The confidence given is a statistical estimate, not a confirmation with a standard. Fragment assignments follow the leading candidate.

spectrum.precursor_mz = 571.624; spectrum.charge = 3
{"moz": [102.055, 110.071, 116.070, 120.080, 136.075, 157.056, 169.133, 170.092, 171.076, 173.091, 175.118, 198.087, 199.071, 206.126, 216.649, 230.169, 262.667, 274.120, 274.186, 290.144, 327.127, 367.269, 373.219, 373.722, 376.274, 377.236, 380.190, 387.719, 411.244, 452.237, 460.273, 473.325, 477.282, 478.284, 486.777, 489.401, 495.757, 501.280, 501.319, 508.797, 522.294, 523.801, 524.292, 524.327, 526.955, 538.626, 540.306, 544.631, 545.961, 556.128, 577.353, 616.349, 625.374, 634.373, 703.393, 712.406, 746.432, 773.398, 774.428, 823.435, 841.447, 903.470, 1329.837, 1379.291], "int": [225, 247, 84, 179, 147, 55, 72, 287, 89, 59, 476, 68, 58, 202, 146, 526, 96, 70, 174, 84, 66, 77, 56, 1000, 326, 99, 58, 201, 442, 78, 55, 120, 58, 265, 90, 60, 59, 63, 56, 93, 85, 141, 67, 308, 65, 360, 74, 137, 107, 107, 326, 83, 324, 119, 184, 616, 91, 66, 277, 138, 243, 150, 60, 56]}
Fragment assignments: 175.118 is y1, 274.186 is y2, 411.244 is y3, 206.126 is y3^2+, 524.327 is y4, 262.667 is y4^2+, 625.374 is y5, 712.406 is y6, 841.447 is y7, 377.236 is b1, 478.284 is b2, 577.353 is b3, 634.373 is b4, 823.435 is y7-18, 460.273 is b2-18, 703.393 is b5-98, 774.428 is b6-98, 903.470 is b7-98, 102.055 is Imm-E, 110.071 is Imm-H, 120.080 is Imm-F, 230.169 is tag ion
Peptide call: [TMT6plex]-FTVGS[Phospho]AESTLHVR [99%]
Modified residues: a TMT 6/10/11-plex tag on the N-terminus and phosphorylation on S5 | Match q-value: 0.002 | Organism: Danio rerio | Precursor neutral mass: 1711.850 Da | Stretches of unproven order: S5-A6

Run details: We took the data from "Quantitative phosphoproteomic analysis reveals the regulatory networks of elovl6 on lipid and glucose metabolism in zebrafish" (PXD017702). The sample is from Danio rerio. Sample details: material: liver; extract: IMAC phosphopeptide enrichment; tmt mix: wild type and elovl6 knockout livers. Digest: trypsin. Spectra were acquired by HCD fragmentation; the instrument was Q Exactive Plus.